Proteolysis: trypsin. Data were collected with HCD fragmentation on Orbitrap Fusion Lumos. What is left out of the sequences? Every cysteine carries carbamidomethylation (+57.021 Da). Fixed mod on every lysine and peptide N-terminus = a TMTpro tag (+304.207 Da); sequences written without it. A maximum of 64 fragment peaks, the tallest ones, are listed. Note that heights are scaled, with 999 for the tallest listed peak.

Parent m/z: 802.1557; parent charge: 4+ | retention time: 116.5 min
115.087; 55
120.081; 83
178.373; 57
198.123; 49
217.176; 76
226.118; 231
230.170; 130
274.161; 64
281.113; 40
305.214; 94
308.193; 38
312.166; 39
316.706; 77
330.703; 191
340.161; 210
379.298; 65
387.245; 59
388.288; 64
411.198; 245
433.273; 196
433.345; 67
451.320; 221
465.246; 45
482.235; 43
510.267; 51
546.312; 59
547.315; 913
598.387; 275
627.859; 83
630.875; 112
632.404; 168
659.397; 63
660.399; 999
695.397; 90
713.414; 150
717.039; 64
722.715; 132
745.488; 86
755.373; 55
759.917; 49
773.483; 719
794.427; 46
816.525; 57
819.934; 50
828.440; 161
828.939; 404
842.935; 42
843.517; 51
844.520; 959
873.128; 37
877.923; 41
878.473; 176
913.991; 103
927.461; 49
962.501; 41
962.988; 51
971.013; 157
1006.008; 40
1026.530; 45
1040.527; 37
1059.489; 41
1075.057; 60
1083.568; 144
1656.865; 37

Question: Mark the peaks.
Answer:
imm. F 120.08
PQ-CO internal 198.12
PQ internal 226.12
intact tag 305.21
PQN internal 340.16
APQN internal 411.20
b1 433.27
y1 451.32
PQNAV internal 510.27
b2 547.32
y2 598.39
y5 2+ 630.88
a3 632.40
b3 660.40
y6 2+ 695.40
y3 713.41
a4 745.49
y7 2+ 759.92
b4 773.48
y8-H3PO4 2+ 794.43
a5 816.53
y4 828.44
b5 844.52
y9-H3PO4 2+ 877.92
y10-H3PO4 2+ 927.46
y11-H3PO4 2+ 962.99

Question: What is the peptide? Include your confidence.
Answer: QNLLAPQNAVS[Phospho]S[Phospho]EEKDDFK - 99%

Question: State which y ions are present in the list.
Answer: y1, y2, y3, y4, y5, y6 and y7.

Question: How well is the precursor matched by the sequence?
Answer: Theory gives m/z 802.1554; the error is then +0.3 ppm.

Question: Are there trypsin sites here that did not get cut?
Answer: 1 (after K15).

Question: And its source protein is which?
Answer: Osteopontin (Spp1, P10923), residues 51 to 69.